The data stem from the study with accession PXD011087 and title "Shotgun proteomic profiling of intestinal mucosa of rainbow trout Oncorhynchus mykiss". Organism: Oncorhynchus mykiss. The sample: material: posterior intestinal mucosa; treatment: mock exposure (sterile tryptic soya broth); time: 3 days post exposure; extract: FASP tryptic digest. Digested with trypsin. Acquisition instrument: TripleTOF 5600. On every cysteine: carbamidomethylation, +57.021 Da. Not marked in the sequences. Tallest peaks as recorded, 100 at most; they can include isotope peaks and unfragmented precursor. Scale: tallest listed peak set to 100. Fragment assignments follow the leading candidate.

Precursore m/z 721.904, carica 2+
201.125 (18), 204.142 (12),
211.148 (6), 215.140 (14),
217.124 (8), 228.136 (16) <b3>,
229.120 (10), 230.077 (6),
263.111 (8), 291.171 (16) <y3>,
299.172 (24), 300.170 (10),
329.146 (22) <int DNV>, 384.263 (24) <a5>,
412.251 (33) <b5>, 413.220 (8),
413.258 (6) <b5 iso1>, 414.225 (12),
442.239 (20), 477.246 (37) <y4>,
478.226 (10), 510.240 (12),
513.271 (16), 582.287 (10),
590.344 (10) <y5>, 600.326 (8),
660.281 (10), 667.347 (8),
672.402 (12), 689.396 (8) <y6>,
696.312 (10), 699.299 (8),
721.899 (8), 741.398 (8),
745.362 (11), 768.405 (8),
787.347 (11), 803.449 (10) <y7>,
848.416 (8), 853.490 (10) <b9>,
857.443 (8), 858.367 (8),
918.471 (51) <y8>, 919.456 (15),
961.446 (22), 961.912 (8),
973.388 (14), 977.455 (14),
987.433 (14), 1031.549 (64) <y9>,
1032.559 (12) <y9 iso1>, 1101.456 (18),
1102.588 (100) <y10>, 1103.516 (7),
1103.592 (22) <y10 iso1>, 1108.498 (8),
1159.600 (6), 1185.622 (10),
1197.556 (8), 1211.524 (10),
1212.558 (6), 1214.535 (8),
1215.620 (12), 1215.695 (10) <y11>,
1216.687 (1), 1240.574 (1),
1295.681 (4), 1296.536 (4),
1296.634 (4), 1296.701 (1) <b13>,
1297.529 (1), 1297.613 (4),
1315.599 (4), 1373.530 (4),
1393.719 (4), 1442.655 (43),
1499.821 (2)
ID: GGIIAIDNVLWSGK
Estimated probability: 99%
Modifications: none
Chemical formula: C66H107N17O19
Monoisotopic mass: 1441.7929 Da
Explained intensity: 43%
Observed mass: 1441.793 Da
Order not fixed by the main ion series: G1-I3, S12-G13